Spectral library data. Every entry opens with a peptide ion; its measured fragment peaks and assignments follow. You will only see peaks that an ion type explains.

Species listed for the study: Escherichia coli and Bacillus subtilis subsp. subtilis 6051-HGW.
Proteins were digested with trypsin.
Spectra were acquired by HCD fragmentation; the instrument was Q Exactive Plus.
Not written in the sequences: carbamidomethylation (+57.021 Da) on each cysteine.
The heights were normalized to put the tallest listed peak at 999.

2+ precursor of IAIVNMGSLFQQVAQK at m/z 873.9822
129.102	172	y(1)-18
130.086	111	y(1)-17
147.113	195	y(1)
157.133	258	a(2)
183.112	48	internal-SL-18
185.128	887	b(2)
185.164	169	internal-IV-28
200.103	76	internal-AQ
201.124	97	internal-SL
213.159	90	internal-IV
214.118	177	internal-VN
228.133	59	internal-QV
246.090	71	internal-NM
257.160	99	y(2)-18
258.144	125	y(2)-17
275.170	124	y(2)
284.196	99	internal-AIV
298.212	825	b(3)
299.171	79	internal-QVA
327.202	192	internal-IVN
345.159	60	internal-VNM
346.208	470	y(3)
369.284	132	a(4)
397.280	119	b(4)
398.240	104	internal-AIVN
445.276	257	y(4)
494.296	206	b(5)-17
511.328	77	b(5)
556.311	94	y(5)-17
573.335	206	y(5)
625.335	87	b(6)-17
642.361	119	b(6)
684.370	73	y(6)-17
701.394	221	y(6)
831.438	50	y(7)-17
848.460	465	y(7)
961.545	189	y(8)
1048.576	259	y(9)
1088.578	82	y(10)-17
1105.597	999	y(10)
1236.637	416	y(11)
1333.662	82	y(12)-17
1350.681	784	y(12)
1449.753	266	y(13)
Match confidence: confident

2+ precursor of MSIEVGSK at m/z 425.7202
60.045	157	S immonium
72.081	271	V immonium
84.045	199	E-18 immonium
84.081	356	K-17 immonium
86.097	591	L/I immonium
102.055	43	E immonium
104.053	999	M immonium
129.102	330	y(1)-18
130.087	266	y(1)-17
147.113	319	y(1)
191.085	272	a(2)
219.080	112	b(2)
291.166	261	y(3)
330.166	55	internal-SIE
390.234	220	y(4)
519.277	106	y(5)
Match confidence: confident

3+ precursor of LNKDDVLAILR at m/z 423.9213
175.119	252	y(1)
271.175	60	y(2)-17
288.203	107	y(2)
401.286	294	y(3)
472.323	999	y(4)
585.409	227	y(5)
586.280	99	b(5)
685.348	128	b(6)
Match confidence: confident

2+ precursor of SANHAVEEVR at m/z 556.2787
110.071	451	H immonium
175.119	348	y(1)
274.187	730	y(2)
382.183	387	a(4)
410.178	110	b(4)
420.222	452	y(7)^2+
477.246	353	y(8)^2+
481.217	194	b(5)
532.274	182	y(4)
547.265	128	p-18^2+
547.766	476	p-17^2+
631.339	473	y(5)
702.381	999	y(6)
838.384	109	b(8)
839.424	158	y(7)
Match confidence: confident

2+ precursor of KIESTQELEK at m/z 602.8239
84.081	725	K-17 immonium
86.097	78	L/I immonium
129.102	999	y(1)-18
130.087	51	y(1)-17
147.113	157	y(1)
594.310	77	p-17^2+
747.384	60	y(6)
816.407	68	b(7)
834.412	168	y(7)
945.439	53	y(8)-18
963.467	356	y(8)
1076.536	149	y(9)
Match confidence: confident